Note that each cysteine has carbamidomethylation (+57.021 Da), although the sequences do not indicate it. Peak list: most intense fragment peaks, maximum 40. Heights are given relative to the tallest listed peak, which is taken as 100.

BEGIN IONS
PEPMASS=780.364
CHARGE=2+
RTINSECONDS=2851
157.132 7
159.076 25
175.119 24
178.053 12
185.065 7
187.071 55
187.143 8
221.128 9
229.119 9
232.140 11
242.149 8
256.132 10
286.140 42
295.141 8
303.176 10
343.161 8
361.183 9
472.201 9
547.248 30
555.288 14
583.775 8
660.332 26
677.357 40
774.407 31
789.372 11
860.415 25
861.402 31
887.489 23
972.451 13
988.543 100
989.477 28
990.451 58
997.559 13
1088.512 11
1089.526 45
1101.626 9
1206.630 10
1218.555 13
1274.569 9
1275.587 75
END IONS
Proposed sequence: DAVGEVEAELGEEGR, 0.99
Modifications: none
Explained intensity: 33%
From protein: Phosphoglucosamine mutase (glmM, A0A9R0NRE6)
Location: 391-405
Measured neutral mass: 1558.713 Da
Order taken from the database: D1-A2, V6-E7, G11-E12
Labelled peaks: 159.076 (a2), 175.119 (y1), 187.071 (b2), 232.140 (y2), 286.140 (b3), 343.161 (b4), 361.183 (y3), 472.201 (b5), 547.248 (y5), 660.332 (y6), 789.372 (y7), 860.415 (y8), 1088.512 (y10), 1274.569 (y12)

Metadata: The sample is from Amycolatopsis mediterranei S699. Recorded for this sample: material: cells. Protease for the digest: trypsin. MS/MS acquired on Q Exactive.